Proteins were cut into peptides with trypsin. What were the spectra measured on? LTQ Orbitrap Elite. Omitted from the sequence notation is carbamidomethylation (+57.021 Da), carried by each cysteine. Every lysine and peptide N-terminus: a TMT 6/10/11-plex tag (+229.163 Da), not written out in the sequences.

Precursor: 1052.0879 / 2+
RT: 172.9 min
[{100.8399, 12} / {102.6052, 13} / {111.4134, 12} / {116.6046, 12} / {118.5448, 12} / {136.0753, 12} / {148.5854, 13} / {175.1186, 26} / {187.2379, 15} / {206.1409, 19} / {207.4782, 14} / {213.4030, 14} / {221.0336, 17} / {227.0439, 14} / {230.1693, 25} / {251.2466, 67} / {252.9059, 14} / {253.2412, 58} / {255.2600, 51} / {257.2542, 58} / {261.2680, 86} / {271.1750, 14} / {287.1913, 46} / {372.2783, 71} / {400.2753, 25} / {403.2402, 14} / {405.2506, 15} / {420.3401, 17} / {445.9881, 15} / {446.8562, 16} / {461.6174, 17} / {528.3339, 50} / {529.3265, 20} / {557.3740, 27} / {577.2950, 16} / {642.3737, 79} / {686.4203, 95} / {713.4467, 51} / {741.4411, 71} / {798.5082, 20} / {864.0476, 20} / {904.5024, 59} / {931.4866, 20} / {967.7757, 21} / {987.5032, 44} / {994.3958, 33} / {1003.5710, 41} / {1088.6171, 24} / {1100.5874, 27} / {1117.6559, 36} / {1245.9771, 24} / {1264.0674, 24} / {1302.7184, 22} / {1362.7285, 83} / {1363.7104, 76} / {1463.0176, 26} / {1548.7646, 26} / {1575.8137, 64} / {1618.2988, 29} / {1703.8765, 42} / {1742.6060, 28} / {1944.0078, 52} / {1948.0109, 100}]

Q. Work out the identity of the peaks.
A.
- y1, 175.1186
- y5, 557.3740
- y6, 686.4203
- y9, 987.5032
- y10, 1100.5874
- y12, 1362.7285
- y14, 1575.8137
- y15, 1703.8765
- b1, 287.1913
- b2, 400.2753
- b3, 528.3339
- b4, 642.3737
- b5, 741.4411
- b6, 904.5024
- b7, 1003.5710
- b10, 1302.7184
- y2-NH3, 271.1750
- a2, 372.2783
- a5, 713.4467
- imm(Y), 136.0753
- tag ion, 230.1693

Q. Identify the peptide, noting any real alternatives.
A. GIQNVYVLGEDEGVILR [very high]

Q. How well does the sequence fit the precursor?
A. Theoretical m/z = 1052.0860, thus error = +1.8 ppm.

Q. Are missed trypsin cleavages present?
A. Zero.

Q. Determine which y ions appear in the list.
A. y1, y5, y6, y9, y10, y12, y14 and y15.